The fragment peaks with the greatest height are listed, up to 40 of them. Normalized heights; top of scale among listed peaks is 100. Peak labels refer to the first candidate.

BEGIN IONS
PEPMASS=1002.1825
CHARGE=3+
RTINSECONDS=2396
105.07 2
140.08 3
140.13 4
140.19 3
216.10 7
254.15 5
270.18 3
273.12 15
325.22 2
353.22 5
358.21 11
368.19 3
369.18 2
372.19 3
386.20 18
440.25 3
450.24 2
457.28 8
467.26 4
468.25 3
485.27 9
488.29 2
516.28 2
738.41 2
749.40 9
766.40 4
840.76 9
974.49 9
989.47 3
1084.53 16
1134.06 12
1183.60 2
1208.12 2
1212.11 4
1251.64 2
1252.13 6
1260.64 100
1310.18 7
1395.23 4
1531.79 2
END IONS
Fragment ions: 749.40: y6 | 1531.79: y13 | 766.40: y13(2+) | 974.49: y17(2+) | 1084.53: y19(2+) +YG | 1134.06: y20(2+) +V | 1183.60: y21(2+) +V | 1212.11: y22(2+) +G | 1260.64: y23(2+) +P | 1310.18: y24(2+) +V | 1395.23: y26(2+) +GL | 216.10: b2 +SQ | 273.12: b3 +G | 386.20: b4 +L | 485.27: b5 +V | 738.41: b8 +PGV | 1252.13: y23-17(2+) | 368.19: b4-18 | 369.18: b4-17 | 467.26: b5-18 | 468.25: b5-17 | 358.21: a4 | 457.28: a5 | 254.15: VPG internal | 270.18: GLV internal | 353.22: VPGV internal | 516.28: PGVVY internal
Sequences that fit:
  SQGLVPGVVYGPGFDNVNIQVDAREFAR	highly likely, 90%
Modified residues: none; Elemental formula: C134H206N38O41; Precursor mass error: +1.8 ppm; Share of listed intensity explained: 87%; Bond coverage: 11 of 27; From protein: Large ribosomal subunit protein bL25 (rplY, B2UL21); Protein positions: 24-51; Order not shown by the fragments: S1-Q2, Y10-G11, P12-D15, N16-D22, A23-R28

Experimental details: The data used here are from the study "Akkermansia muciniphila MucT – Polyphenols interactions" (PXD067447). Taxonomy: Akkermansia muciniphila ATCC BAA-835. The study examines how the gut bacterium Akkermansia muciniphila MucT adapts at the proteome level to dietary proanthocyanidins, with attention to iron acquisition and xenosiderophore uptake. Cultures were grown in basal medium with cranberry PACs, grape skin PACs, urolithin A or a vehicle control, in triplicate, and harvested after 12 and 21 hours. Digestion: trypsin. Spectra were acquired by HCD fragmentation; the instrument was Orbitrap Exploris 480.